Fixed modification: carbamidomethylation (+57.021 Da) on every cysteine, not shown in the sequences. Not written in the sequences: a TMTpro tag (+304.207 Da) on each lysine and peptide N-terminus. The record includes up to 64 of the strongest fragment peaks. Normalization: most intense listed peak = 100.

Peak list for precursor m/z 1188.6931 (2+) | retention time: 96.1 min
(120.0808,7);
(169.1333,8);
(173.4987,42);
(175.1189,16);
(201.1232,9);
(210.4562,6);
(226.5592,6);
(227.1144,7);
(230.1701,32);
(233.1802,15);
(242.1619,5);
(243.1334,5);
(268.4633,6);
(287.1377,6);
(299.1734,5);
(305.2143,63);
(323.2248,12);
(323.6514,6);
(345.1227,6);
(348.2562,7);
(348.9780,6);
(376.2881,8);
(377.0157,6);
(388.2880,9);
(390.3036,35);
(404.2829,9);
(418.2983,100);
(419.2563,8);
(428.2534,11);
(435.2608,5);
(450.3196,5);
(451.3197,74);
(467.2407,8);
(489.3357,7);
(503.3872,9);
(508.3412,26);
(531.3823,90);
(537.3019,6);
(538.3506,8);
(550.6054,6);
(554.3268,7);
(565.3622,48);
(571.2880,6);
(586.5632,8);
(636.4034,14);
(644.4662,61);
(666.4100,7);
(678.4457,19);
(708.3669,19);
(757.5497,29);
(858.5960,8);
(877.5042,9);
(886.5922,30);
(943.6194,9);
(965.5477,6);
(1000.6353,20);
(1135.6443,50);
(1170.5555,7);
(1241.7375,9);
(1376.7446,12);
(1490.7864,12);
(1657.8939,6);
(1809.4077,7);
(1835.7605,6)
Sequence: LLLLEGGPGSPSCLLGGK
Chance of being right: 99%
Molecular formula: C94[13C]14H184N22[15N]4O30S | Calculated monoisotopic mass: 2375.3743 Da | Error: -1.1 ppm | Matched intensity: 65% | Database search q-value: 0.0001 | Protein: HECT domain E3 ubiquitin protein ligase 4 (Hectd4, A0A8I5ZZM0) | Taxon: Rattus norvegicus
Marked peaks: 243.13 int LE; 305.21 cleaved tag; 345.12 int PSC; 390.30 a1; 418.30 b1; 451.32 y1; 503.39 a2; 508.34 y2; 531.38 b2; 565.36 y3; 571.29 int PSCLL; 644.47 b3; 678.45 y4; 757.55 b4; 858.60 a5; 886.59 b5; 943.62 b6; 1000.64 b7; 1135.64 y8; 1241.74 b10; 1376.74 y11; 1490.79 y13

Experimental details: Biological source: Rattus norvegicus. Protease used: trypsin. Instrument and fragmentation method: Orbitrap Fusion, HCD.